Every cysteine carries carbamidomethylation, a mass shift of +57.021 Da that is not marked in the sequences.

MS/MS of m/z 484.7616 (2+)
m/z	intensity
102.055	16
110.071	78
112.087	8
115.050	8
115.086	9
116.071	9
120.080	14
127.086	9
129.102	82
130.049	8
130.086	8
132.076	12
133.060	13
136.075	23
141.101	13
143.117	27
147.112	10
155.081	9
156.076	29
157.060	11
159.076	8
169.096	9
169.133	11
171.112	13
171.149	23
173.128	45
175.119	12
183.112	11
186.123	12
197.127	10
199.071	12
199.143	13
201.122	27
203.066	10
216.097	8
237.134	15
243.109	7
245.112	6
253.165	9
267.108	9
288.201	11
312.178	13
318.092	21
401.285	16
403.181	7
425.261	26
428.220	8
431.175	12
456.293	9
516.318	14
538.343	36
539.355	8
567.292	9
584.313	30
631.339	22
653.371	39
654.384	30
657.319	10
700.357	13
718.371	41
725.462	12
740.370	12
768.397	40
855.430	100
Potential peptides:
1. ISDDIIRH 99%
Elemental formula: C41H69N13O14
Monoisotopic mass: 967.5087 Da
Precursor mass error: -0.0 ppm
Share of listed intensity explained: 42%
Bonds covered: 7 of 7
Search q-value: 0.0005
Order not fixed by the main ion series: none
Assignments: 110.071 is Imm-H, 112.087 is Imm-R-NH3, 156.076 is y1+, 173.128 is a2+, 183.112 is b2-H2O+, 201.122 is b2+, 312.178 is y2+, 318.092 is internal-SDD, 403.181 is a4+, 425.261 is y3+, 428.220 is y7++, 431.175 is b4+, 538.343 is y4+, 653.371 is y5+, 768.397 is y6+, 855.430 is y7+

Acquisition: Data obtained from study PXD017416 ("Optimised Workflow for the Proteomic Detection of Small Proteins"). The sample was sourced from Bacillus subtilis subsp. subtilis str. 168. Conditions of this sample: strain: 168 trp+; material: cells (intracellular proteins); extract: Lys-C digest; method: Q Exactive, HCD. Fragmentation was carried out by HCD.